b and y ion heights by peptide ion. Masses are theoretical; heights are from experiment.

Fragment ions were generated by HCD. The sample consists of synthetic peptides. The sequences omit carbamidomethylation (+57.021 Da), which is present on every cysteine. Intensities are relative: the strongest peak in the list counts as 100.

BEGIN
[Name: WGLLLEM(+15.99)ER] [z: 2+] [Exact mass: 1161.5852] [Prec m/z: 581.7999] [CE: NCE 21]
peak_mz;RelativeIntensity %;annotation
693.324;100;y_5
806.408;80;y_6
580.240;73;y_4
357.192;68;b_3
244.108;52;b_2
470.276;36;b_4
976.513;30;y_8
919.492;26;y_7
583.360;23;b_5
451.197;18;y_3
460.250;17;y_7^2+
175.119;5;y_1
304.162;5;y_2
712.403;5;b_6
403.707;3;y_6^2+
859.438;2;b_7
988.481;2;b_8
END

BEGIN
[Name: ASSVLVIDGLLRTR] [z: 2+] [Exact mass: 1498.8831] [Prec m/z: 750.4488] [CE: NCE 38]
peak_mz;RelativeIntensity %;annotation
715.457;100;y_6
175.119;60;y_1
345.177;47;b_4
458.261;23;b_5
671.414;19;y_12^2+
159.076;17;b_2
276.167;17;y_2
1042.637;17;y_9
246.108;15;b_3
521.822;15;y_9^2+
830.484;15;y_7
714.930;13;y_13^2+
943.568;13;y_8
432.268;11;y_3
1155.721;11;y_10
472.288;9;y_8^2+
578.364;9;y_10^2+
557.329;6;b_6
END

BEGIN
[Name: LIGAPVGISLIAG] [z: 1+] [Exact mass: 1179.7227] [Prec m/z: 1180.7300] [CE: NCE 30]
peak_mz;RelativeIntensity %;annotation
608.377;100;b_7
808.493;71;b_9
826.503;45;y_9
721.461;44;b_8
921.577;43;b_10
355.234;40;b_4
284.197;33;b_3
551.355;27;b_6
1034.661;12;b_11
227.175;10;b_2
END

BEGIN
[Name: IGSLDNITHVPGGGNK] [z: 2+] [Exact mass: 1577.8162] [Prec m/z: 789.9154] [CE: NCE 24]
peak_mz;RelativeIntensity %;annotation
529.273;100;y_6
1050.558;69;b_10
866.448;32;y_9
951.489;19;b_9
628.341;17;y_7
147.113;16;y_1
704.863;16;y_14^2+
733.373;14;y_15^2+
1093.575;14;y_11
765.400;12;y_8
486.256;11;b_5
713.383;10;b_7
1208.602;10;y_12
258.145;7;b_3
661.347;7;y_13^2+
604.805;6;y_12^2+
979.532;5;y_10
END

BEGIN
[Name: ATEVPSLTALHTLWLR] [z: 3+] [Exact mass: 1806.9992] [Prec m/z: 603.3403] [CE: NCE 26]
peak_mz;RelativeIntensity %;annotation
704.409;100;y_12^2+
302.135;13;b_3
818.464;13;y_14^2+
753.943;11;y_13^2+
173.092;7;b_2
401.203;6;b_4
825.473;4;y_6
655.883;3;y_11^2+
612.367;2;y_10^2+
688.414;2;y_5
938.557;2;y_7
1009.594;2;y_8
555.825;1;y_9^2+
1110.642;1;y_9
END

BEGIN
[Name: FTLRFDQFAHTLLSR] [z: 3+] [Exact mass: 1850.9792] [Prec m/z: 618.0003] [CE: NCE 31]
peak_mz;RelativeIntensity %;annotation
589.367;100;y_5
363.716;64;y_6^2+
726.426;52;y_6
488.319;41;y_4
1126.568;35;b_9
780.404;26;b_6
632.317;25;b_10^2+
908.462;25;b_7
797.463;19;y_7
399.235;17;y_7^2+
375.235;16;y_3
454.735;15;b_7^2+
682.841;15;b_11^2+
536.799;13;y_9^2+
175.119;12;y_1
1055.531;11;b_8
249.123;7;b_2
262.151;7;y_2
472.769;7;y_8^2+
802.439;6;y_13^2+
563.788;4;b_9^2+
852.963;4;y_14^2+
518.309;3;b_4
667.846;3;y_11^2+
739.383;3;b_12^2+
944.531;3;y_8
594.312;2;y_10^2+
745.897;2;y_12^2+
795.925;2;b_13^2+
839.441;2;b_14^2+
END